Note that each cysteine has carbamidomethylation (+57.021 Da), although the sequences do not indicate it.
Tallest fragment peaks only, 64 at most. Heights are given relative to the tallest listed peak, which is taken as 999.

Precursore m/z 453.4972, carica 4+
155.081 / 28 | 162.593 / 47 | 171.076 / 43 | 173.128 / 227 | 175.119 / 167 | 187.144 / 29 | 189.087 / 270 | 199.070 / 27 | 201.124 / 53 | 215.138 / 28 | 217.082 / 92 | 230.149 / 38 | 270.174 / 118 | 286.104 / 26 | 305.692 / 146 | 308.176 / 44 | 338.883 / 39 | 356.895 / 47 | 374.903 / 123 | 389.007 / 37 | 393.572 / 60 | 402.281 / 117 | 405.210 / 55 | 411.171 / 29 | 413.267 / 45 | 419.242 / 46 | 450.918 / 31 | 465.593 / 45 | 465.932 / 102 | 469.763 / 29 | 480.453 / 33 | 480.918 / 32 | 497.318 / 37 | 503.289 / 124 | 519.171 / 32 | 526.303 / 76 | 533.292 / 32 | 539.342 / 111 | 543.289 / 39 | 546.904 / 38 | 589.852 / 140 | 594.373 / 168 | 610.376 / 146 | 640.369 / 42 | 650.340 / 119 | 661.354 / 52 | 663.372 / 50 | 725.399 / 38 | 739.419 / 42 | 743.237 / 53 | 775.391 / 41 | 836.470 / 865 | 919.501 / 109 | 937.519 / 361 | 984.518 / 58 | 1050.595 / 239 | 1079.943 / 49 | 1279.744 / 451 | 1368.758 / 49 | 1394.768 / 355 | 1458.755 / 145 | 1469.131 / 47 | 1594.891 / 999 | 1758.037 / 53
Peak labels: 173.128 (int(SL-CO)), 175.119 (y1), 187.144 (int(LT-CO)), 189.087 (a2), 199.070 (b2-H2O), 201.124 (int(SL)), 215.138 (int(LT)), 217.082 (b2), 230.149 (int(TK)), 270.174 (y4^2), 286.104 (b3-H2O), 305.692 (y5^2), 393.572 (y10^3), 402.281 (y3), 465.593 (y12^3), 503.289 (y13^3), 539.342 (y4), 589.852 (y10^2), 610.376 (y5), 640.369 (y11^2), 739.419 (y6), 836.470 (y7), 919.501 (y8-H2O), 937.519 (y8), 1050.595 (y9), 1279.744 (y11), 1394.768 (y12), 1594.891 (y14)
Peptide: DTSLDTKLTPEAHVKR
Estimated probability: 99%
Modified residues: none
Chemical formula: C77H131N23O27
Precursor error: +0.7 ppm
Backbone bonds with an ion: 13 of 15
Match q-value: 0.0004

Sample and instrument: Sample: Carassius carassius. Recorded for this sample: material: brain; extract: phosphopeptides (TiO2 enrichment). Protein cleavage by trypsin. The experiment used Q Exactive as its mass spectrometer.